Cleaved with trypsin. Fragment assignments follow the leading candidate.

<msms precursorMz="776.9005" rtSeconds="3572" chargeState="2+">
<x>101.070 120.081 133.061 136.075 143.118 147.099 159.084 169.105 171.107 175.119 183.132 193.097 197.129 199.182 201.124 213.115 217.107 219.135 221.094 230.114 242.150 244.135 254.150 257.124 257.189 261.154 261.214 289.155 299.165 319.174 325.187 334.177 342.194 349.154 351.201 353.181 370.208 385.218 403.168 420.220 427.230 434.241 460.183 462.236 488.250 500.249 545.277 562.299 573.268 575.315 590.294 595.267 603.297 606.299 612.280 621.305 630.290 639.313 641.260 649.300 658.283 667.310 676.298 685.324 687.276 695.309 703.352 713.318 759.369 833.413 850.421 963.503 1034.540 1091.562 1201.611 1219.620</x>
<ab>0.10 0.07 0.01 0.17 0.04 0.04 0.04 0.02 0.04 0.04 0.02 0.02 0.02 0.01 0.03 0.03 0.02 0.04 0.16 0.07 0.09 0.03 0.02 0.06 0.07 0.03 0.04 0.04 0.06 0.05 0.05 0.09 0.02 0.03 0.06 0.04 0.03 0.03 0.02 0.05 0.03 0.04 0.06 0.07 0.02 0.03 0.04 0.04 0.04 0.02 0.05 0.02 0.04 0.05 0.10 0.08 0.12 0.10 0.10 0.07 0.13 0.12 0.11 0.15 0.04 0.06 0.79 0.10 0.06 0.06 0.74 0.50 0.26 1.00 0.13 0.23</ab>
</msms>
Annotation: 101.070: Q immonium, 120.081: F immonium, 136.075: Y immonium, 175.119: y1, 193.097: a2, 221.094: b2, 242.150: int. LQ, 257.124: int. QGA, 319.174: y3, 334.177: b3, 370.208: int. LQGA, 420.220: y4, 434.241: a4, 462.236: b4, 562.299: a6, 573.268: b6-NH3, 590.294: b6, 606.299: y5, 703.352: y6, 833.413: b8-NH3, 850.421: y7, 963.503: y8, 1034.540: y9, 1091.562: y10, 1201.611: y11-H2O, 1219.620: y11
Peptide call: YGLQGAIFPWTSGR [confident, 99%]
Modifications: none
Calculated mass: 1551.7834 Da
Precursor mass error: +2.0 ppm
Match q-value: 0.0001